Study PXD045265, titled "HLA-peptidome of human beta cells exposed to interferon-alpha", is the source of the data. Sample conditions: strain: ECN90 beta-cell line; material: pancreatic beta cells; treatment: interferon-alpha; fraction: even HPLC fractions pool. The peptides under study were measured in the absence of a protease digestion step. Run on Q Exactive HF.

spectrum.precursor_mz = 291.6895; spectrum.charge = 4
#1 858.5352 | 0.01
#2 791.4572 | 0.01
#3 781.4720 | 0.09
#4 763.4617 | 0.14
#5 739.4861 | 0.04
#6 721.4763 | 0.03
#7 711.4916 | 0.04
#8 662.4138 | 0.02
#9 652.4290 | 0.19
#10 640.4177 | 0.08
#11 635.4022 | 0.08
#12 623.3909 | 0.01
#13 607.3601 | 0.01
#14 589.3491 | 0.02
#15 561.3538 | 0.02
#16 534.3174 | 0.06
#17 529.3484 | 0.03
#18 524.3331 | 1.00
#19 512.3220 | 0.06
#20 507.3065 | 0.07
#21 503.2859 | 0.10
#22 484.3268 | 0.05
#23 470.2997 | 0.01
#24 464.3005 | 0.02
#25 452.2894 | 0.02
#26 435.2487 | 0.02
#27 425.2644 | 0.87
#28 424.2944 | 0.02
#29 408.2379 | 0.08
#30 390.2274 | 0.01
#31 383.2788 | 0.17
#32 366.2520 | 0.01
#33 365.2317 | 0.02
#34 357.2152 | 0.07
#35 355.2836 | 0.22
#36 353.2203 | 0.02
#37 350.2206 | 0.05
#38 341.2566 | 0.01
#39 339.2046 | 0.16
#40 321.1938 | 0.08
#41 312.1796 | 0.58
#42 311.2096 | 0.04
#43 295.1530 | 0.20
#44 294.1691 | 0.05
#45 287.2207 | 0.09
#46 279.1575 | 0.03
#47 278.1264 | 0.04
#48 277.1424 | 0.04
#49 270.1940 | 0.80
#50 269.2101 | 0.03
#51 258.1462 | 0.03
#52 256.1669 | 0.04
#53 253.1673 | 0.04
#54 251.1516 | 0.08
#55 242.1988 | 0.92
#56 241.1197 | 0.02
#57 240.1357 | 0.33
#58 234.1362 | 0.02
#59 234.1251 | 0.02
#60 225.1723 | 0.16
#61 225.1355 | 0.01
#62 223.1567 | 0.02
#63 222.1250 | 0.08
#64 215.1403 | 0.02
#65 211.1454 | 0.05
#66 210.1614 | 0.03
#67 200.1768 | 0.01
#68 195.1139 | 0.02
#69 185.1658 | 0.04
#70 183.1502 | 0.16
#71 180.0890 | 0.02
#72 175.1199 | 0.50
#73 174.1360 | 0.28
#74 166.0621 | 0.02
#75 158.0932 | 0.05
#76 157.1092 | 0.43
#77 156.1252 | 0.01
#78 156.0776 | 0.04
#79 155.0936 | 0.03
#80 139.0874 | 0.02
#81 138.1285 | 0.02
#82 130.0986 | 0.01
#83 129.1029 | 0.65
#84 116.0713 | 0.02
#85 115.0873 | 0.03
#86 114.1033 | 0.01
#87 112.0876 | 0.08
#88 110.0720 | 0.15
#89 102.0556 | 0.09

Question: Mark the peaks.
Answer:
524.3331  y4
242.1988  a2
425.2644  y3
270.1940  b2
312.1796  y2
175.1199  y1
157.1092  y1-H2O
240.1357  internal EK-H2O
355.2836  a3
295.1530  y2-NH3
652.4290  y5
383.2788  b3
339.2046  internal EKV-H2O
110.0720  immonium H
763.4617  y6-H2O
781.4720  y6
102.0556  immonium E
640.4177  b5
635.4022  y5-NH3
112.0876  immonium R-NH3
251.1516  internal IH
408.2379  y3-NH3
507.3065  y4-NH3
357.2152  internal EKV
512.3220  b4
484.3268  a4
294.1691  y2-H2O
350.2206  internal VIH
158.0932  y1-NH3
739.4861  b6
253.1673  b2-NH3
711.4916  a6
721.4763  b6-H2O
258.1462  internal EK
223.1567  internal IH-CO
366.2520  b3-NH3
470.2997  internal IEKV
623.3909  b5-NH3
341.2566  internal KVI

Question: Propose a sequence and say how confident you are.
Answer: RIIEKVIHR
Est. probability: 0.99
Could also be: none

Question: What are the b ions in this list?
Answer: b2, b3, b4, b5 and b6.

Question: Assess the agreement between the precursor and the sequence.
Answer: Error -0.8 ppm vs. calculated m/z 291.6897.

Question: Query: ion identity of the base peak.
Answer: m/z 524.3331 corresponds to y4, i.e. the last 4 residues (VIHR), charge 1+.

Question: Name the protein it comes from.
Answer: DNA replication licensing factor MCM6 (MCM6, Q14566), residues 771 to 779.